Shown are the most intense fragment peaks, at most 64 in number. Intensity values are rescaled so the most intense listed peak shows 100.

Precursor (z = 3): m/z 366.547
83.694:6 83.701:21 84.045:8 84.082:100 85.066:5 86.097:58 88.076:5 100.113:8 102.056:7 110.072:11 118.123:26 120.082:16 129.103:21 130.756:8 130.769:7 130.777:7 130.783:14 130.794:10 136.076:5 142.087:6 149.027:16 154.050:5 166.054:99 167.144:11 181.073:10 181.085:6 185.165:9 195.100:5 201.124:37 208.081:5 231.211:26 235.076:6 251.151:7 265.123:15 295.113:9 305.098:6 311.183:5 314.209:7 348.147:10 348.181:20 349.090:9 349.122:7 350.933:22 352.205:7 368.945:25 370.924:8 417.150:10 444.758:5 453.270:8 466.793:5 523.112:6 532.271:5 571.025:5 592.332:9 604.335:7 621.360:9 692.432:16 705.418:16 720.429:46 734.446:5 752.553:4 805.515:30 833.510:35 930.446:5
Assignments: 166.05 y1+ +M(ox), 265.12 y2+ +V, 621.36 b5+, 311.18 b5++, 720.43 b6+ +V, 833.51 b7+ +I, 466.79 b8++ +V, 102.06 y1-CH4SO+, 201.12 y2-CH4SO+, 314.21 y3-CH4SO+, 604.34 b5-NH3+, 352.21 b6-NH3++, 692.43 a6+, 805.52 a7+, 84.05 imm Q-NH3, 84.08 imm K-NH3, 86.10 imm L/I, 110.07 imm H
Candidates: {"KQRAHVIVM(ox)": 0.99}
Modifications: oxidation on M9
Intensity explained: 52%
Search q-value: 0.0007
Protein match: Transitional endoplasmic reticulum ATPase (VCP, P55072)
Location: 336-344
Protein's organism: Homo sapiens

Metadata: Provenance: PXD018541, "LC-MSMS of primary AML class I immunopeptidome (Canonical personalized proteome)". Species of origin: Homo sapiens. Conditions of this sample: material: leukemic blasts; clinical group: acute myeloid leukemia; extract: MHC class I peptides. Proteolytic digestion was not part of the sample preparation. What were the spectra measured on? Q Exactive HF.